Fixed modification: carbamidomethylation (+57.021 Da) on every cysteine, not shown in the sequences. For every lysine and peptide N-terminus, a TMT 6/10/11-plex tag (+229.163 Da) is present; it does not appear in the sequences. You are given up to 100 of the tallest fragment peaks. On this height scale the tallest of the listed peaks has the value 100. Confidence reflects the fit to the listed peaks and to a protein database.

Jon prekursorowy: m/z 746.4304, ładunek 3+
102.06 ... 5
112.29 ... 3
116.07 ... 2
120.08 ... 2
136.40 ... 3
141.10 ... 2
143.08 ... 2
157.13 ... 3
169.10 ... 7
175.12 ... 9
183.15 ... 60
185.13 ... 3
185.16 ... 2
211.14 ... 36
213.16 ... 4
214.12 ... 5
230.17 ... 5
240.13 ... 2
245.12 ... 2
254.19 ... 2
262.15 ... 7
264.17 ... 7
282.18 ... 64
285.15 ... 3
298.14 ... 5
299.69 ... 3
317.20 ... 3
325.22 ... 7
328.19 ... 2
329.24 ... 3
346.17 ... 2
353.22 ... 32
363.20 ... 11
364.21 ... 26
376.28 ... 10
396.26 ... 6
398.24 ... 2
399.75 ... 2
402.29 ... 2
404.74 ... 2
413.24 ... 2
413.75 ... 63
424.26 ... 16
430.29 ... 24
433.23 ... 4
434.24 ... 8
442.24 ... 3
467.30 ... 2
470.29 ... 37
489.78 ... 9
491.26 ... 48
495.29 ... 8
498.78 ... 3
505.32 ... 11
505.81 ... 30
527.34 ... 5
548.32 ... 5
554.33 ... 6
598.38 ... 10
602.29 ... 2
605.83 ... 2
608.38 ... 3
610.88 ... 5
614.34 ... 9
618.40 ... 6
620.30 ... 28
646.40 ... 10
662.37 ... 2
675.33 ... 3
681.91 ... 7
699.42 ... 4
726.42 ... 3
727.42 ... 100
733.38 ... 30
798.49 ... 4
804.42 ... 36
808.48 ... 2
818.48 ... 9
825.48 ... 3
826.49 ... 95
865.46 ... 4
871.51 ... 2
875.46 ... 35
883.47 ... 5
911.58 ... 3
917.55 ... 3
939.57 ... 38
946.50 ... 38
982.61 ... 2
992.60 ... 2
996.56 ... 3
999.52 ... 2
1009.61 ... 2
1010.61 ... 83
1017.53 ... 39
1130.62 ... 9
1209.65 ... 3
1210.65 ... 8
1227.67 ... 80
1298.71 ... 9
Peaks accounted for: 102.06 imm E | 141.10 int PA-CO | 143.08 int AA | 157.13 int LA-CO | 169.10 int PA | 175.12 y1 | 183.15 int LP-CO | 185.13 int LA | 185.16 int VL-CO | 211.14 int LP | 213.16 int VL | 214.12 int AAA | 230.17 tag ion | 245.12 y2-NH3 | 262.15 y2 | 282.18 int LPA | 285.15 int AAAA | 298.14 int PAE | 317.20 b1 | 346.17 y3-NH3 | 353.22 int APIA | 363.20 y3 | 402.29 a2 | 424.26 int PIAAA | 430.29 b2 | 434.24 y4 | 491.26 y5 | 495.29 int PIAAAA | 527.34 b3 | 598.38 b4 | 602.29 y6-H2O | 605.83 y13-NH3(2+) | 614.34 y13(2+) | 620.30 y6 | 699.42 a5 | 727.42 b5 | 733.38 y7 | 798.49 a6 | 804.42 y8 | 808.48 b6-H2O | 826.49 b6 | 875.46 y9 | 911.58 a7 | 939.57 b7 | 946.50 y10 | 982.61 a8 | 992.60 b8-H2O | 999.52 y11-H2O | 1010.61 b8 | 1017.53 y11 | 1130.62 y12 | 1209.65 y13-H2O | 1210.65 y13-NH3 | 1227.67 y13 | 1298.71 y14
Proposed peptides:
1. SLPAEVLAPIAAAALEGATSR, probability 0.99
PTMs: only the fixed ones
Monoisotopic mass: 2236.2630 Da
Mass error: +2.9 ppm
Share of listed intensity explained: 76%
Bonds covered: 20 of 20
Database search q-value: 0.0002
Protein match: Glycosyltransferase family 9 protein (E8L03_04190, A0ABX6NEZ8)
Protein positions: 207-227
Organism: Oceanidesulfovibrio marinus
Residues whose order the peaks leave open: none

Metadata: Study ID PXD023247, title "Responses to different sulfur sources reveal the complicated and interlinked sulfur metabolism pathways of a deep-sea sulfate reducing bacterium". Organism(s): Oceanidesulfovibrio marinus. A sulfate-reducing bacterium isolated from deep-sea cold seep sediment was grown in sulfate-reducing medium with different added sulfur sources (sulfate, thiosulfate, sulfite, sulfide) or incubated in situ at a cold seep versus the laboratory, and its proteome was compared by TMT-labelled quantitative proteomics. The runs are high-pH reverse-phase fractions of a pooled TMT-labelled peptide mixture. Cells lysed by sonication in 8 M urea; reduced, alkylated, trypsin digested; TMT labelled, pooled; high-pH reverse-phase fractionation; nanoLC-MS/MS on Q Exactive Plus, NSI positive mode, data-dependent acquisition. Sample conditions: run type: fraction series; strain: CS1; material: cells. Protease for the digest: trypsin. Acquisition: HCD on Q Exactive Plus.